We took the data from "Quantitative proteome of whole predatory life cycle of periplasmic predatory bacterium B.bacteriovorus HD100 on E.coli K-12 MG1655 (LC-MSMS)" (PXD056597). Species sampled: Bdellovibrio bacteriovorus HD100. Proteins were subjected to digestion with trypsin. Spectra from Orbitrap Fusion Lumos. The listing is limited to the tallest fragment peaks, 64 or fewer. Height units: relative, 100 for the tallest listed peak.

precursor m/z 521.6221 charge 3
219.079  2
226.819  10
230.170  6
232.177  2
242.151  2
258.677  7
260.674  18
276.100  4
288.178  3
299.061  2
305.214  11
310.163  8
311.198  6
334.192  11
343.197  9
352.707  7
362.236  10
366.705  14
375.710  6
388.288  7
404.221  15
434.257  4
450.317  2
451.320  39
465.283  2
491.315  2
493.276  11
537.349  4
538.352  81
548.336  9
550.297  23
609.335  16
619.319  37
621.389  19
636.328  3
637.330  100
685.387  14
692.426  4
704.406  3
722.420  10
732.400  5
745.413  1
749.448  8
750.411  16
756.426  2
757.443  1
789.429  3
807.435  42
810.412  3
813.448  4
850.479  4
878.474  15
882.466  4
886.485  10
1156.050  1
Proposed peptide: [TMTpro]-GMGSLGAM[Oxidation]SK[TMTpro]
ID confidence: very strong
Error: -0.5 ppm
Source protein: Inosine-5'-monophosphate dehydrogenase (guaB, Q6MLD1)
Species: Bdellovibrio bacteriovorus
Measured neutral mass: 1561.844 Da
What each peak is: int. AM[Oxidation] (219.079), int. LGA (242.151), y2-H2O^2+ (260.674), int. MGS (276.100), tag ion (305.214), y3-CH4SO^2+ (311.198), y3-H2O^2+ (334.192), y3^2+ (343.197), b1 (362.236), y1 (451.320), a2 (465.283), b2 (493.276), y2 (538.352), b3 (550.297), a4 (609.335), b4-H2O (619.319), y3-CH4SO (621.389), b4 (637.330), y3 (685.387), y4-CH4SO (692.426), a5 (722.420), b5-H2O (732.400), y5-CH4SO (749.448), b5 (750.411), y4 (756.426), b6-H2O (789.429), b6 (807.435), y5 (813.448), a7 (850.479), b7 (878.474)